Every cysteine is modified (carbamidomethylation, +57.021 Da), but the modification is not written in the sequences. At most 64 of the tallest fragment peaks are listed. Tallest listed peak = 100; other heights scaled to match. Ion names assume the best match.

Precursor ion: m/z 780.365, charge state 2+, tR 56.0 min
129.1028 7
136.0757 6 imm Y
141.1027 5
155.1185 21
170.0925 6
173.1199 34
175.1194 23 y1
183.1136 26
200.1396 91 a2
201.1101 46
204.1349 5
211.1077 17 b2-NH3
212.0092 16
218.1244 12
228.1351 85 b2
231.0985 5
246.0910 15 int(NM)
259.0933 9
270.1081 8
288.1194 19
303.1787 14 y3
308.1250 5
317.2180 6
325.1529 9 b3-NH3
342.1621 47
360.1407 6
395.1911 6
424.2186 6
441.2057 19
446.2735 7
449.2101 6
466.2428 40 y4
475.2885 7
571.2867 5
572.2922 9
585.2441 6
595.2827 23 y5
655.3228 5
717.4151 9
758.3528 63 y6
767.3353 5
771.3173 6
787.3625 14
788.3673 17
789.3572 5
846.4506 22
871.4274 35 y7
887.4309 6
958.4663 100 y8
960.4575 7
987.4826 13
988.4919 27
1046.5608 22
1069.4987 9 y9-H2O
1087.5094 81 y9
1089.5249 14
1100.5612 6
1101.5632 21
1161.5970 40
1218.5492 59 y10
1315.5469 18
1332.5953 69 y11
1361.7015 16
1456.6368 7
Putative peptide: NLNMESIYEYGAR, probability 99%
Formula: C67H102N18O23S
Theoretical neutral mass: 1558.7086 Da
Taxon: Brucella abortus
Observed mass: 1558.715 Da
Further peaks fit a co-eluting peptide: EETVLTVSEFGYGK, 2+, precursor 779.89. Ions: 204.13 y2, 259.09 b2, 360.14 b3, 424.22 y4, 571.29 y5, 572.29 b5, 787.36 y7, 987.48 y9, 988.49 b9, 1100.56 y10

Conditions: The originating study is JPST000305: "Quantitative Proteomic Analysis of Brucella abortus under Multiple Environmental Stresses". The specimen is from Brucella abortus. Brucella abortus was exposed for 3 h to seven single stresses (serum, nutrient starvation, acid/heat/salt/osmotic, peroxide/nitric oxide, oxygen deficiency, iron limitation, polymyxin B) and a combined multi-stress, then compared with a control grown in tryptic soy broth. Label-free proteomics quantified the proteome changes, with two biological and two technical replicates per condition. Experimental condition: strain: 104-M; material: cells. The proteins were cleaved with trypsin. Instrument | Q Exactive.